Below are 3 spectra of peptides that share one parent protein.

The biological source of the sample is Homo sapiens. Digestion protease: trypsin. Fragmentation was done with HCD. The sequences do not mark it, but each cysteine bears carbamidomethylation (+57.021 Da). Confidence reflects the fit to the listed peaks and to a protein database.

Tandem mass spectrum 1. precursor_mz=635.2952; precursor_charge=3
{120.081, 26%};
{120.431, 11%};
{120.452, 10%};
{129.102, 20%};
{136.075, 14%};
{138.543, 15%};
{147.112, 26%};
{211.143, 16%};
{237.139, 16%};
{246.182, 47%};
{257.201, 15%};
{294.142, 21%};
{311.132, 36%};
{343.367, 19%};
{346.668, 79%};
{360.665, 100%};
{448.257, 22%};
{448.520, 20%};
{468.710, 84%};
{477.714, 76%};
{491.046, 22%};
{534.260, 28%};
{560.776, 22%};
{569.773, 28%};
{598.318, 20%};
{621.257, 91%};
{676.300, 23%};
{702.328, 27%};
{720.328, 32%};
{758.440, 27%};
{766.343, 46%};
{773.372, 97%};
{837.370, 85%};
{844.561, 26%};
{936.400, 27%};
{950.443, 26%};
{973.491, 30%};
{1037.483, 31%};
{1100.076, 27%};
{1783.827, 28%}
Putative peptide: MSHQHVFSLAM[+15.9949]EEDVK
Conf.: 0.99
Labelled peaks: y1 +K 147.11, y2 +V 246.18, y6 766.34, y7 +A 837.37, y8 +L 950.44, y9 +S 1037.48, b5 621.26, b5++ 311.13, b6 +V 720.33, b6++ 360.67, b8++ +FS 477.71, b9++ +L 534.26, b10++ +A 569.77, y1-H2O 129.10, y7-CH4SO 773.37, b6-H2O 702.33, b8-H2O 936.40, b8-H2O++ 468.71, b10-H2O++ 560.78, immonium F 120.08

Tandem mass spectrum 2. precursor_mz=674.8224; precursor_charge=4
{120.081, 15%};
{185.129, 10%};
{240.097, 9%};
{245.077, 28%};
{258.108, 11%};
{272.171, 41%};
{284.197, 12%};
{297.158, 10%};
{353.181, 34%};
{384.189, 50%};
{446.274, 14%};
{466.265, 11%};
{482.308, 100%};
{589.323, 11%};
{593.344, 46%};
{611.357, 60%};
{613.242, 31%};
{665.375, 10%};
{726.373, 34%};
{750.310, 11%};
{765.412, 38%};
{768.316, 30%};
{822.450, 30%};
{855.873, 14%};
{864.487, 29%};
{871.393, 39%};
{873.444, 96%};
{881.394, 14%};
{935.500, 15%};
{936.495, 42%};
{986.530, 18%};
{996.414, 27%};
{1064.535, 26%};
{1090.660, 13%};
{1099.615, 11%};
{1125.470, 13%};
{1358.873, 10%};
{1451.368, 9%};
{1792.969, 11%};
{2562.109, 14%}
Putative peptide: SPAQPDDGIDEAEASNLLFDEPIPR
Conf.: 0.99
Labelled peaks: y2 +PR 272.17, y4 +PI 482.31, y5 +E 611.36, y6 +D 726.37, y7 +F 873.44, y8 +L 986.53, y9 +L 1099.62, b4 384.19, b8 768.32, b9 +I 881.39, b10 +D 996.41, b11 +E 1125.47, y5-H2O 593.34, b8-H2O 750.31, int DE 245.08, int PAQ 297.16, int PDDGID 613.24, immonium F 120.08

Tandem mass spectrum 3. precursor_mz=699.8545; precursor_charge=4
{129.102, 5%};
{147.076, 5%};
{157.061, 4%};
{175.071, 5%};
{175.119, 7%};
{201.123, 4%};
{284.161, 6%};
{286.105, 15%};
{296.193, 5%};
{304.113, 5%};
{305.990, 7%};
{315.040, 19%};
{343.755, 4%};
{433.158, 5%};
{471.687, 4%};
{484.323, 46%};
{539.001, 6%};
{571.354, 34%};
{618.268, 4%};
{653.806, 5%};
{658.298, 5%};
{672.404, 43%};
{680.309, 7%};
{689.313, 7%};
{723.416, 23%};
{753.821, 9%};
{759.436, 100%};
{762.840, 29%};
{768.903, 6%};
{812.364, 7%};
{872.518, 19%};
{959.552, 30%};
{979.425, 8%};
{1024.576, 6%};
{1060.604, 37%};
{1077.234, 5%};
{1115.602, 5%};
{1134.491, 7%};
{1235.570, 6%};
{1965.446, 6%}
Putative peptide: SSEELDMDKVTAAM[+15.9949]VLTSLSTSPLVR
Conf.: 0.99
Labelled peaks: y1 +R 175.12, y4 +PLV 484.32, y5 +S 571.35, y6 +T 672.40, y7 +S 759.44, y8 +L 872.52, y9 +S 959.55, y10 +T 1060.60, b2 +SS 175.07, b3 +E 304.11, b4 +E 433.16, b10 1134.49, b11++ +T 618.27, b13++ +AA 689.31, b15++ +M[+15.9949]V 812.36, b2-H2O 157.06, b3-H2O 286.11, b13-H2O++ 680.31, b14-H2O++ 753.82, a2 147.08, int VT 201.12

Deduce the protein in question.
Zinc finger protein 704 (ZNF704, Q6ZNC4).

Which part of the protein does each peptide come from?
MSHQHVFSLAMEEDVK (18-33), SSEELDMDKVTAAMVLTSLSTSPLVR (76-101), SPAQPDDGIDEAEASNLLFDEPIPR (159-183).

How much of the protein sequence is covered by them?
They cover 67 of 412 residues (16%).